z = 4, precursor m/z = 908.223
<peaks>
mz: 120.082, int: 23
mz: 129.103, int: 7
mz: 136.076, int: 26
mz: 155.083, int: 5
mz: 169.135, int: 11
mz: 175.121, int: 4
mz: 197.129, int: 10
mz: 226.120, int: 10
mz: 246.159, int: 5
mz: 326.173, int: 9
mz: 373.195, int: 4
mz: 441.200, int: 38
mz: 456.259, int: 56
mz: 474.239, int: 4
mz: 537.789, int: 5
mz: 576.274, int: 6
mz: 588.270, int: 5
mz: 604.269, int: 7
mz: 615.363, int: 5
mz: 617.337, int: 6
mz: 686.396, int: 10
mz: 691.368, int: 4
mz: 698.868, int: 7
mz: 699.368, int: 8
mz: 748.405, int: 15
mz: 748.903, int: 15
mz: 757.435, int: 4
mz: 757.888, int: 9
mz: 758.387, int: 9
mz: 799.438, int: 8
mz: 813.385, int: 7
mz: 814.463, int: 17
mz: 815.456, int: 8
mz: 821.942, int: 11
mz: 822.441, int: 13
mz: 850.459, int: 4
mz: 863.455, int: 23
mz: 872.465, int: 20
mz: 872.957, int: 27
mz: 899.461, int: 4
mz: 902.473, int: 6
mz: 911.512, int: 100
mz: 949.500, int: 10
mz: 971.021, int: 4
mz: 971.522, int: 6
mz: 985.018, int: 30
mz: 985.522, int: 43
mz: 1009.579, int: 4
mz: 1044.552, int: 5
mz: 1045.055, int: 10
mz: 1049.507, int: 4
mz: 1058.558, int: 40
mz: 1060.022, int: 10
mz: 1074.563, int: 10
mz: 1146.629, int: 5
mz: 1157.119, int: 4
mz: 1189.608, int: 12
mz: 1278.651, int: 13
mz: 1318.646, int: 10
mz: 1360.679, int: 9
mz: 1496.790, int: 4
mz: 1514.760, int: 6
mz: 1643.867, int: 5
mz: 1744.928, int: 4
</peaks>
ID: VAETERIPIHSYVFTPGAFPVEDYPGAAQQIAR
Confidence: very high
Other possibilities: none found
Mods: none
Formula: C166H249N43O49
Cleavages seen: 21 of 32
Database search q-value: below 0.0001
Protein match: Acetyl-coenzyme A carboxylase carboxyl transferase subunits beta/alpha (C3Y92_14705, A0A4P6HMF1)
Order taken from the database: V1-I7, P8-I9, P16-G17, P20-V21, Q29-I31
Identified fragments: 175.121 y1, 246.159 y2, 615.363 y5, 686.396 y6, 757.435 y7, 814.463 y8, 911.512 y9, 456.259 y9 2+, 1074.563 y10, 537.789 y10 2+, 1189.608 y11, 1318.646 y12, 1514.760 y14, 757.888 y14 2+, 799.438 b7, 1009.579 b9, 1146.629 b10, 617.337 b11 2+, 698.868 b12 2+, 748.405 b13 2+, 821.942 b14 2+, 872.465 b15 2+, 949.500 b17 2+, 985.018 b18 2+, 1058.558 b19 2+, 1278.651 b23 2+, 863.455 b15-H2O 2+, 155.083 internal PG, 169.135 internal PV-CO, 197.129 internal PV, 226.120 internal PGA, 326.173 internal PVE, 441.200 internal PVED, 604.269 internal PVEDY, 120.082 imm. F, 136.076 imm. Y, 699.368 b12 2+ iso1, 748.903 b13 2+ iso1, 758.387 y14 2+ iso1, 822.441 b14 2+ iso1, 985.522 b18 2+ iso1

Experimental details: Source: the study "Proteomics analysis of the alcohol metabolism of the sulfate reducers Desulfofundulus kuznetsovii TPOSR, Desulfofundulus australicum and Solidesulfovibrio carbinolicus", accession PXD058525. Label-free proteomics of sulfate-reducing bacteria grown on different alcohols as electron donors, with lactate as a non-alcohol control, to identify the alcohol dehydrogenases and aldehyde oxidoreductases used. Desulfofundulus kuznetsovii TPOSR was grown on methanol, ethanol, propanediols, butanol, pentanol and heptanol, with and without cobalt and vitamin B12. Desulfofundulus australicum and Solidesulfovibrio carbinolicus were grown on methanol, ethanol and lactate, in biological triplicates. Conditions of this sample: material: cells; genotype: wild type; treatment: electron donor: methanol; dose: 20 mM; medium: sulfate basal medium with cobalt and vitamin B12; time: mid-exponential phase. Proteins were cut into peptides with trypsin. Run on Orbitrap Exploris 480, fragmented with HCD.